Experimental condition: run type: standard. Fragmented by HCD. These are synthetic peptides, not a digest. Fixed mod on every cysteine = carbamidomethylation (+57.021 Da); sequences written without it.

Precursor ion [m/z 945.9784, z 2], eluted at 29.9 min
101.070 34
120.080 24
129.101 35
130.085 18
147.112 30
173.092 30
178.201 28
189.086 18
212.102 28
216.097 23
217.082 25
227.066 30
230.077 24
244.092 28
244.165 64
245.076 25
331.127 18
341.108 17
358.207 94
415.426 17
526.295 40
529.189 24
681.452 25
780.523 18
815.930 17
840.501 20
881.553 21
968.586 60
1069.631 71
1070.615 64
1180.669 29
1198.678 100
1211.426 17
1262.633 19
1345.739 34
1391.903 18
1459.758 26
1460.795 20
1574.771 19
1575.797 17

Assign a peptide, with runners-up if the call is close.
TSQDNFETSTVARPIPK
Assignment confidence: very high, 99%

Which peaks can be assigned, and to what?
1198.678  y11
1069.631  y10
244.165  y2
968.586  y9
129.101  y1-H2O
1345.739  y12
101.070  Imm-Q
147.112  y1
1180.669  y11-H2O
244.092  internal QD
120.080  Imm-F
529.189  b5-NH3
230.077  internal DN
216.097  internal SQ
881.553  y8
331.127  internal SQD
189.086  b2
130.085  y1-NH3

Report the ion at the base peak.
The identity of the m/z 1198.678 peak is y11: the last 11 residues (ETSTVARPIPK), charge 1+.

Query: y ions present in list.
y1, y2, y8, y9, y10, y11 and y12.